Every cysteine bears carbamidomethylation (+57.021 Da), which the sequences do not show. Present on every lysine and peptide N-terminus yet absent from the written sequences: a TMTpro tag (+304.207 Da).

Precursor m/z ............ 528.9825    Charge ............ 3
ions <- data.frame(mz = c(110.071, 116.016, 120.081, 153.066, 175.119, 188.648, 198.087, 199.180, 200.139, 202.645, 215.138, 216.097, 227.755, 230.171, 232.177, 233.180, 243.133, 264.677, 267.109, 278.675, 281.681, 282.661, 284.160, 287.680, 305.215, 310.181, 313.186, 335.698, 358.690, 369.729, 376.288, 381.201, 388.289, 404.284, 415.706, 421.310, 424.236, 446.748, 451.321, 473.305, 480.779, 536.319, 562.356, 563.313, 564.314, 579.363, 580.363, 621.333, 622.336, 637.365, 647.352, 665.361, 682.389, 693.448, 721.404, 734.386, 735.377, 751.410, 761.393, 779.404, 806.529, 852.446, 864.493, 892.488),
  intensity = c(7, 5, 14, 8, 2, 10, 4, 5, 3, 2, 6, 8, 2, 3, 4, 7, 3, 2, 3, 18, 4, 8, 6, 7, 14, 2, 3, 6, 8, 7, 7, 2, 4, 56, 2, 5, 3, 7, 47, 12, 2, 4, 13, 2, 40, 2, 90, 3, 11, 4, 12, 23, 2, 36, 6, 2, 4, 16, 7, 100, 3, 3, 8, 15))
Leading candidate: VCTNIIEK, probability 0.99
PTMs: only the fixed ones | Molecular formula: C57[13C]14H123N13[15N]4O20S | Mass error: +3.4 ppm | Matched intensity: 71% | Cleavages seen: 7 of 7 | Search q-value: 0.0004 | From protein: Myoferlin (MYOF, Q9NZM1) | Organism: Homo sapiens | Residues the ladder does not order: none
Annotated peaks:
m/z 198.09: internal TN-H2O
m/z 215.14: internal IE-CO
m/z 216.10: internal TN
m/z 243.13: internal IE
m/z 281.68: y2-H2O++
m/z 305.22: tag ion
m/z 376.29: a1
m/z 404.28: b1
m/z 451.32: y1
m/z 536.32: a2
m/z 562.36: y2-H2O
m/z 564.31: b2
m/z 580.36: y2
m/z 637.37: a3
m/z 647.35: b3-H2O
m/z 665.36: b3
m/z 693.45: y3
m/z 751.41: a4
m/z 761.39: b4-H2O
m/z 779.40: b4
m/z 806.53: y4
m/z 864.49: a5
m/z 892.49: b5

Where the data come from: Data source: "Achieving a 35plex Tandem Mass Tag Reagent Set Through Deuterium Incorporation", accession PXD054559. Species: Homo sapiens. Recorded for this sample: material: cells. Protease: trypsin. Fragment ions were generated by HCD.